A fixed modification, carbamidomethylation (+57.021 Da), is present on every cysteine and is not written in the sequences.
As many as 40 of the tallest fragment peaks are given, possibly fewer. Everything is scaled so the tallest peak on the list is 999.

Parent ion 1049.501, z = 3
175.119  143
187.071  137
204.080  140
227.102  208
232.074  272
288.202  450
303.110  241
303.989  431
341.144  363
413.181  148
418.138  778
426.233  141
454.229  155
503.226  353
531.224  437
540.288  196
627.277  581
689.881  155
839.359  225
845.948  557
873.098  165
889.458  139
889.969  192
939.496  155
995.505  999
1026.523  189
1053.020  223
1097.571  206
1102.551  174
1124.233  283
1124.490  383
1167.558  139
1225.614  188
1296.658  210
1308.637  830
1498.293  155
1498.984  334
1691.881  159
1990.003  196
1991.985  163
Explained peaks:
175.119 y1 +R
288.202 y2 +L
540.288 y4 +HD
939.496 y9
1026.523 y10 +S
1097.571 y11 +A
1225.614 y12 +Q
1296.658 y13 +A
845.948 y17++
889.458 y18++ +S
1990.003 y20 +PD
995.505 y20++
1053.020 y21++ +D
1102.551 y22++ +V
1308.637 y25++ +PWE
232.074 b2 +CA
303.110 b3 +A
418.138 b4 +D
531.224 b5 +L
204.080 a2
503.226 a5
187.071 internal-AD
413.181 internal-PWE
627.277 internal-PWEVD
Matches: {"CAADLPWEVDPDSPPSLAQASGASALHDLR": "99%"}
Theoretical neutral mass: 3145.4775 Da
Taxon: Bos taurus
Measured neutral mass: 3145.481 Da

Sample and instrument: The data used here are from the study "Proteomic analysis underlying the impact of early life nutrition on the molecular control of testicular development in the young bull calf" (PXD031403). The specimen is from Bos taurus. Sample conditions: material: testes parenchyma. Digestion: trypsin. Which instrument and fragmentation? Q Exactive and HCD.